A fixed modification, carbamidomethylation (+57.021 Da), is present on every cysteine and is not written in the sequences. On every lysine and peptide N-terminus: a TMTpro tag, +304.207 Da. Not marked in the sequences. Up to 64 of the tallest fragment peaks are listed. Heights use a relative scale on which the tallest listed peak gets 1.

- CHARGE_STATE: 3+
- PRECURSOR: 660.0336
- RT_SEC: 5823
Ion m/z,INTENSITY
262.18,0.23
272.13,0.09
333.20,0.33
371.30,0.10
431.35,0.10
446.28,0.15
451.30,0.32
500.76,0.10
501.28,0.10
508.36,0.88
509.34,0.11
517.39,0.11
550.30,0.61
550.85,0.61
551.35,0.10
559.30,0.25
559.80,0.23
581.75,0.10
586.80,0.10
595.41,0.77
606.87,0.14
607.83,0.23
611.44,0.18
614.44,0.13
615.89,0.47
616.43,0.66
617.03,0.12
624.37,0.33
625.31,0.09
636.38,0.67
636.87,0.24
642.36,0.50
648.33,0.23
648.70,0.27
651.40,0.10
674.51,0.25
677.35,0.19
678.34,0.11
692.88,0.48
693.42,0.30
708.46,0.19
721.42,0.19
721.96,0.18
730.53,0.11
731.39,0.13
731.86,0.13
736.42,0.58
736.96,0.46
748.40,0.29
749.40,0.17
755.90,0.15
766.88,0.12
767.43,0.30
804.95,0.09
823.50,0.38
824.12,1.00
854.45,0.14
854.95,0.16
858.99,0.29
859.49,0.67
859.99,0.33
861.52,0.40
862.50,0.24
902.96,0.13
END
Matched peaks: 642.36 -> b9-18^2; 615.89 -> b8^2; 861.52 -> y8; 823.50 -> b12^2; 333.20 -> y3; 748.40 -> y7; 858.99 -> b13^2; 674.51 -> b3; 862.50 -> y8+i; 559.80 -> y11^2 or b7^2; 262.18 -> y2; 677.35 -> y6; 749.40 -> y7+i; 446.28 -> y4; 731.39 -> b10^2 or y7-17; 766.88 -> b11^2; 517.39 -> y5; 431.35 -> y8^2; 651.40 -> b9^2
Best hit: QQLWGTVLACAIASR [good, 90%]
PTMs: only the fixed ones
Molecular formula: C81[13C]7H145N23[15N]2O24S
Precursor error: -0.0 ppm
Bond coverage: 8 of 14
Protein's organism: Streptomyces formicae

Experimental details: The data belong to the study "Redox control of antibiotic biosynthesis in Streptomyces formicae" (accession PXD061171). The biological material was derived from Streptomyces formicae. Proteolysis was carried out with trypsin. Instrument and fragmentation method: Orbitrap Eclipse, CID. Fragment masses are of low resolution, good to about 0.5 m/z.